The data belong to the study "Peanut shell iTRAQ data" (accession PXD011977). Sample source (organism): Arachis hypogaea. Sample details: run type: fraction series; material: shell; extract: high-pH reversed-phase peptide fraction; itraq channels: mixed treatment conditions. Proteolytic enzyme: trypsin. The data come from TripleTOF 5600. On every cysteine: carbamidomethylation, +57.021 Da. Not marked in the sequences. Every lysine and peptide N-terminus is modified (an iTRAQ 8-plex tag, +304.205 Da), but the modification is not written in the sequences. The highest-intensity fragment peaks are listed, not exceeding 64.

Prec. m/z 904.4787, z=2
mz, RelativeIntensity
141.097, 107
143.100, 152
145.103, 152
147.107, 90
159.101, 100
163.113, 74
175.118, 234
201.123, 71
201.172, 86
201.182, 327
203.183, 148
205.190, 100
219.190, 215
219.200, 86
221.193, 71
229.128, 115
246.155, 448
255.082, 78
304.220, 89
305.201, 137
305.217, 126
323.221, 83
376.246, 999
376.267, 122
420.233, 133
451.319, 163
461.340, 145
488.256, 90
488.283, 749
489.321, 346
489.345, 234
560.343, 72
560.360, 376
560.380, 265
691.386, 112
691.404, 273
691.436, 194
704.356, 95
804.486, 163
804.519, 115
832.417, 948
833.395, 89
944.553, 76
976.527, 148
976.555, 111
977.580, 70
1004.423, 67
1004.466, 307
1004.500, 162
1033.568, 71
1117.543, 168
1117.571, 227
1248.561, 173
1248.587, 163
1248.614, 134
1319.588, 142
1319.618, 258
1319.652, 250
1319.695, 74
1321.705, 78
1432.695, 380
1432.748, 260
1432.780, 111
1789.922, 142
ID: ALAMIGDGATDLEAR (confident, 99%)
Elemental formula: C69[13C]7H130N21[15N]O26S
Calculated monoisotopic mass: 1806.9453 Da
Matched intensity: 48%
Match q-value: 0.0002
Neutral mass: 1806.943 Da
Peak assignments: 175.118 is y1 +R | 246.155 is y2 +A | 488.283 is y4 +LE | 704.356 is y6 +TD | 832.417 is y8 +GA | 1004.466 is y10 +GD | 1117.543 is y11 +I | 1248.587 is y12 +M | 1319.618 is y13 +A | 1432.695 is y14 +L | 376.246 is b1 +A | 560.380 is b3 +LA | 691.404 is b4 +M | 804.486 is b5 +I | 976.555 is b7 +GD | 1033.568 is b8 +G | 229.128 is y2-NH3 | 461.340 is a2